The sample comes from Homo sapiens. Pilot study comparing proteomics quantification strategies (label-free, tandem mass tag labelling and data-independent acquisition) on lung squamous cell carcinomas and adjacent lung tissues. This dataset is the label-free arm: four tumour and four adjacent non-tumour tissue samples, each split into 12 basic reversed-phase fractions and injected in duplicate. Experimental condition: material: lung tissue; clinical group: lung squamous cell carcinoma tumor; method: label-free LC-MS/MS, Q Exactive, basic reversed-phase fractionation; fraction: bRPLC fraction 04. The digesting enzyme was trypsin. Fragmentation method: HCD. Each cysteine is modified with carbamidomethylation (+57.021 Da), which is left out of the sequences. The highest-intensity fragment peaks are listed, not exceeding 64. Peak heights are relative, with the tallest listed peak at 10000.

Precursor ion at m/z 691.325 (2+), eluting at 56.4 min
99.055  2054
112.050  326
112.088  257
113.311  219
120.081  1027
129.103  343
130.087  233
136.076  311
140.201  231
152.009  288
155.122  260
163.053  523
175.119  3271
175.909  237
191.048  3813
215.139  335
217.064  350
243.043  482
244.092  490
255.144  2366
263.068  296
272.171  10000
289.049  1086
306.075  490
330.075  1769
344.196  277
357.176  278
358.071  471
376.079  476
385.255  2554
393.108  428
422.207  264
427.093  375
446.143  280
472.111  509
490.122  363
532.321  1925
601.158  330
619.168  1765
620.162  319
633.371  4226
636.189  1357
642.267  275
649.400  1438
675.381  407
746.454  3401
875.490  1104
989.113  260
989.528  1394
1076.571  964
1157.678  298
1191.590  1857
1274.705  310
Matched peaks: imm R-NH3 (112.088) | imm F (120.081) | a1 (163.053) | y1 (175.119) | b1 (191.048) | LT internal (215.139) | NE internal (244.092) | y2-NH3 (255.144) | y2 (272.171) | b2 (306.075) | NEL internal (357.176) | y3 (385.255) | b3 (393.108) | b4-NH3 (490.122) | y4 (532.321) | b5-NH3 (619.168) | y5 (633.371) | b5 (636.189) | y6 (746.454) | y7 (875.490) | y9 (1076.571) | y10 (1191.590)
Putative peptide: (+43.01)-M(+15.99)DSNELTFIPR
Conf.: 99%
Lower-ranked matches: nothing close
Modifications: carbamylation on the N-terminus and oxidation on M1
Monoisotopic mass: 1380.6344 Da
Explained intensity: 73%
Organism: Homo sapiens
Order taken from the database: none